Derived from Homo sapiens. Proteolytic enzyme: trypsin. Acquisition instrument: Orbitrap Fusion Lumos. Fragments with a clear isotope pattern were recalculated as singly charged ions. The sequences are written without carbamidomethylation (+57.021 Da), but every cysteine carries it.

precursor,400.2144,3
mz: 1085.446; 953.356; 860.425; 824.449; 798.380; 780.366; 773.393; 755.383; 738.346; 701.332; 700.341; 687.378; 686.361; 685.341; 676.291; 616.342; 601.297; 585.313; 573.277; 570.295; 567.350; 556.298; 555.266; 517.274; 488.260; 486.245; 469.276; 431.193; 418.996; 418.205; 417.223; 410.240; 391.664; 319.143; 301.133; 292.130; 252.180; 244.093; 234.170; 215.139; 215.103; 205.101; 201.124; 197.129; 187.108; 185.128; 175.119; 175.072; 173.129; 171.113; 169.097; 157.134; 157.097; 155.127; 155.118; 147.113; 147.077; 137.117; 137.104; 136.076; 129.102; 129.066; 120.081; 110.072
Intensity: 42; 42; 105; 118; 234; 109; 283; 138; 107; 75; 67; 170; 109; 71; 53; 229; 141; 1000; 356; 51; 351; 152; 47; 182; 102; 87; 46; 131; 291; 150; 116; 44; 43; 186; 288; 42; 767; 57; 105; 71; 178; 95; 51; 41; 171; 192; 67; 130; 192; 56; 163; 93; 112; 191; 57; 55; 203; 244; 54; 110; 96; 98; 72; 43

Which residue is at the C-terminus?
K (lysine).

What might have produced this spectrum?
SSSISSFK[+8.0142]DPK[+8.0142]
Probability: 99%

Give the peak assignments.
120.081: immonium F
137.117: y1-H2O
147.077: a2
155.127: y1
175.072: b2
234.170: y2-H2O
244.093: b3-H2O
252.180: y2
556.298: y10^2
824.449: y7

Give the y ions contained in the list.
y1, y2, y7 and y10.

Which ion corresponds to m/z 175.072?
The ion b2 accounts for m/z 175.072: the first 2 residues (SS), charge 1+.